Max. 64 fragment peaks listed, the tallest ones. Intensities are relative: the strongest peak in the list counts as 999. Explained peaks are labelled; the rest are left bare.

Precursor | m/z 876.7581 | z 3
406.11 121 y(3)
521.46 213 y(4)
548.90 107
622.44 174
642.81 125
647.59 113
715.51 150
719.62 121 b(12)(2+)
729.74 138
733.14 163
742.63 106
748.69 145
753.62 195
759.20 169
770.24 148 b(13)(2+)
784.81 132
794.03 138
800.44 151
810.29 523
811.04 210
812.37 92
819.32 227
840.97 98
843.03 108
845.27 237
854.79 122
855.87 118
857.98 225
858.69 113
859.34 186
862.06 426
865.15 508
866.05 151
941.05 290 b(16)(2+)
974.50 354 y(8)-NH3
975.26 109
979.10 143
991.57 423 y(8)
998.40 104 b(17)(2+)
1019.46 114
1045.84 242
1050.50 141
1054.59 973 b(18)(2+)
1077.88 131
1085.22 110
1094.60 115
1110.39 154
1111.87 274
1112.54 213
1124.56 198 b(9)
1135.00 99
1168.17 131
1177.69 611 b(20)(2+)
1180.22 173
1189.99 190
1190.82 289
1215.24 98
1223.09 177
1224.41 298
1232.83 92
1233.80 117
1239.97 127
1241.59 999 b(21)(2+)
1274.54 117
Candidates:
1. AFKEEQYDLLAETVENNLDMQK, secure, 99%
Modified residues: none | Theoretical neutral mass: 2627.2425 Da | Matched intensity: 34% | Bonds covered: 10 of 21 | Protein match: Cobyric acid synthase (cobQ, A0A4P9CBA5) | Residues: 471-492 | Taxon: Eubacterium maltosivorans | Stretches of unproven order: A1-L9, L10-E12, E15-N16

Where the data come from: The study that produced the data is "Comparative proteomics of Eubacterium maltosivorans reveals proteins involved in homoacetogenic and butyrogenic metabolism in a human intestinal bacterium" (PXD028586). The sample was prepared from Eubacterium maltosivorans. Eubacterium maltosivorans, a human intestinal acetogen, was grown on lactate plus acetate, on H2/CO2, or on glucose to find proteins involved in lactate use and in the Wood-Ljungdahl pathway. Cell proteomes from each growth condition (three biological replicates each) were compared. Sample details: material: cells; time: late exponential phase. Digestion protease: trypsin. Instrument = LTQ Orbitrap; fragmentation = CID. Fragment m/z values are accurate only to about 0.5.